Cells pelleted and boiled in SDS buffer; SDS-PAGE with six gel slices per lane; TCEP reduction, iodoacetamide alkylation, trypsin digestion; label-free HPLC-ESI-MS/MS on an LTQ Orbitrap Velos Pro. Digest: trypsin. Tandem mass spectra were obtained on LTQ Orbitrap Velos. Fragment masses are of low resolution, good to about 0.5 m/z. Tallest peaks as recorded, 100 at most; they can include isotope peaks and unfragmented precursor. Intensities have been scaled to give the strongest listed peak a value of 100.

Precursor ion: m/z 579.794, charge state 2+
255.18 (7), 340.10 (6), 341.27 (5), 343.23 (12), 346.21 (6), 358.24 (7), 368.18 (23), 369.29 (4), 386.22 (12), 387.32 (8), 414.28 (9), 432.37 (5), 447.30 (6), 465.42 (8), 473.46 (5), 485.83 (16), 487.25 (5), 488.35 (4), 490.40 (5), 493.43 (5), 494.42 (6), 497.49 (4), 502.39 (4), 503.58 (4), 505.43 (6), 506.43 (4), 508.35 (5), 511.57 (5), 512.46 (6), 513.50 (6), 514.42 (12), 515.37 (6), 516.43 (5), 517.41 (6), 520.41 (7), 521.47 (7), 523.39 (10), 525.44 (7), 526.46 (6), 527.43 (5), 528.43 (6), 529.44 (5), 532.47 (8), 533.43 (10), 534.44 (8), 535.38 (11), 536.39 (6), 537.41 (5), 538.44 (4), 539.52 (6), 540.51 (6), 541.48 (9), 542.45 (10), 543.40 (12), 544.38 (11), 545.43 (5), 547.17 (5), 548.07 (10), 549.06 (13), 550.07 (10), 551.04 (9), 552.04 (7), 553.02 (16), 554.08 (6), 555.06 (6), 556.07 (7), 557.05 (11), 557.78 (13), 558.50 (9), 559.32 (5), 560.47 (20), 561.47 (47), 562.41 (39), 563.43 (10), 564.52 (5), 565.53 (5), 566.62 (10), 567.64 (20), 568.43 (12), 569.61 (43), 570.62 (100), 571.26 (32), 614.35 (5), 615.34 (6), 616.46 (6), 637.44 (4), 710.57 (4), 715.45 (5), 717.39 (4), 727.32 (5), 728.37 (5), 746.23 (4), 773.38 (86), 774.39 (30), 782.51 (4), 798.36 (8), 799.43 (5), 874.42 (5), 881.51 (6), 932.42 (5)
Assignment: IGGGTPDFAPAR (99%)
Backbone bonds with an ion: 6 of 11
Measured neutral mass: 1157.573 Da
Interpreted peaks: p-H2O^2+ at 570.62, y7 at 773.38, y5 at 561.47, y7 M+1 at 774.39, b5-H2O at 368.18, y5-H2O at 543.40, y3 at 343.23, b5 at 386.22, y11^2+ at 523.39, y4 at 414.28, b9-H2O at 798.36, a5 at 358.24, y8 at 874.42, b8-H2O at 727.32, b9-H2O M+1 at 799.43, b5-H2O M+1 at 369.29